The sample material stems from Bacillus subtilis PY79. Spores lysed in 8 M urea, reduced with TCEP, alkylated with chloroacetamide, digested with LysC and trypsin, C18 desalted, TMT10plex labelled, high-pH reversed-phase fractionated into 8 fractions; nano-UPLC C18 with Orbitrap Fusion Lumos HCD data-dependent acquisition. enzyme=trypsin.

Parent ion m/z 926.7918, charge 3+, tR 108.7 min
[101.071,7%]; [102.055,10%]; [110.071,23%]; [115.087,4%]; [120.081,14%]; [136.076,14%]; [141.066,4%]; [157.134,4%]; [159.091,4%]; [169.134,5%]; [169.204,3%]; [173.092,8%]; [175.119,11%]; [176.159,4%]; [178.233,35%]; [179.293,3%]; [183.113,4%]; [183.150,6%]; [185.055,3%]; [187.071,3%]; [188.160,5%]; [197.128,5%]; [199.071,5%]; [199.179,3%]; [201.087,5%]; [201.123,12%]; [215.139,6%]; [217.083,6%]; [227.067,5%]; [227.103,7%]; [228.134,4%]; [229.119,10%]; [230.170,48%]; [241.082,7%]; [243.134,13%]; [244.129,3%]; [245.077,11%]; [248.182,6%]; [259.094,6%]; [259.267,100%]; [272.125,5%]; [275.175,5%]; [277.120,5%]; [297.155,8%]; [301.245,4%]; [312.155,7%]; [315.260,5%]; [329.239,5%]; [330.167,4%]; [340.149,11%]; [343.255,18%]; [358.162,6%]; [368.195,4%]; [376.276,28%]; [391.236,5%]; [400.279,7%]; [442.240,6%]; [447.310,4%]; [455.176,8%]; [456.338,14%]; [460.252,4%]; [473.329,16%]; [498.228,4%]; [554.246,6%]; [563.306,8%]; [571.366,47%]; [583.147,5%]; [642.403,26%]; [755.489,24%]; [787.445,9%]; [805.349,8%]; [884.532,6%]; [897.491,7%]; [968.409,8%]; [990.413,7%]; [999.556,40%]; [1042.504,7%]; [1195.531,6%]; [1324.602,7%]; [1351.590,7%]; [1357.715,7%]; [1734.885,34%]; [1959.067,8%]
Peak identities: 227.067: y2 +GE(+21.98); 340.149: y3 +L; 455.176: y4 +D; 554.246: y5 +V; 805.349: y7 +HN; 968.409: y8 +Y; 1195.531: y10 +QV; 343.255: b1 +(+229.16)-L; 456.338: b2 +I; 571.366: b3 +D; 642.403: b4 +A; 755.489: b5 +L; 884.532: b6 +E; 999.556: b7 +D; 315.260: a1; 358.162: internal LED; 101.071: imm(Q); 102.055: imm(E); 110.071: imm(H); 136.076: imm(Y); 230.170: cleaved tag
Proposed peptide: (+229.16)-LIDALEDLEDVQQVYHNVDLGE + a sodium ion in place of a proton (+21.982 Da) (site open)
Probability correct: 0.90